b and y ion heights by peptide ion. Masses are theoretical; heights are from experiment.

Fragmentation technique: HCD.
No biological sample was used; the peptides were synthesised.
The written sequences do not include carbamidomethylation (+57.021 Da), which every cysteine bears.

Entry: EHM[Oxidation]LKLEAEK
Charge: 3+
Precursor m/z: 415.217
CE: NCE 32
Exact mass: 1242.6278
m/z | Abundance [%] | Annotation
147.113 | 100.0 | y1
267.109 | 34.1 | b2
276.155 | 22.0 | y2
295.163 | 9.9 | y5^2+
347.193 | 59.3 | y3
359.211 | 14.3 | y6^2+
414.144 | 23.1 | b3
415.753 | 15.4 | y7^2+
476.235 | 70.3 | y4
484.747 | 6.6 | b8^2+
489.270 | 15.4 | y8^2+
527.228 | 11.0 | b4
557.800 | 5.5 | y9^2+
589.319 | 73.6 | y5
717.414 | 22.0 | y6
$$$$

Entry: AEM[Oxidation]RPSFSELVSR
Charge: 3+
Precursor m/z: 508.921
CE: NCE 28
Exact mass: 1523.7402
m/z | Abundance [%] | Annotation
175.119 | 3.0 | y1
201.087 | 16.0 | b2
237.655 | 4.0 | y4^2+
262.151 | 20.0 | y2
344.658 | 4.0 | b6^2+
345.693 | 3.0 | y6^2+
361.219 | 50.0 | y3
418.192 | 8.0 | b7^2+
461.708 | 10.0 | b8^2+
474.303 | 49.0 | y4
504.223 | 5.0 | b4
511.269 | 1.0 | y9^2+
526.229 | 14.0 | b9^2+
582.771 | 5.0 | b10^2+
589.320 | 17.0 | y10^2+
603.346 | 31.0 | y5
662.838 | 100.0 | y11^2+
688.308 | 11.0 | b6
690.378 | 36.0 | y6
727.359 | 24.0 | y12^2+
835.377 | 15.0 | b7
837.446 | 4.0 | y7
922.409 | 7.0 | b8
924.479 | 2.0 | y8
1021.531 | 2.0 | y9
1051.451 | 18.0 | b9
1164.535 | 3.0 | b10
$$$$

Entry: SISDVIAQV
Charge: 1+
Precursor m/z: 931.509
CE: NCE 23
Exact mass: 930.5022
m/z | Abundance [%] | Annotation
246.145 | 10.0 | y2
317.182 | 9.0 | y3
403.182 | 18.0 | b4
430.266 | 36.0 | y4
502.251 | 100.0 | b5
615.335 | 83.0 | b6
686.372 | 71.0 | b7
731.393 | 8.0 | y7
814.430 | 63.0 | b8
$$$$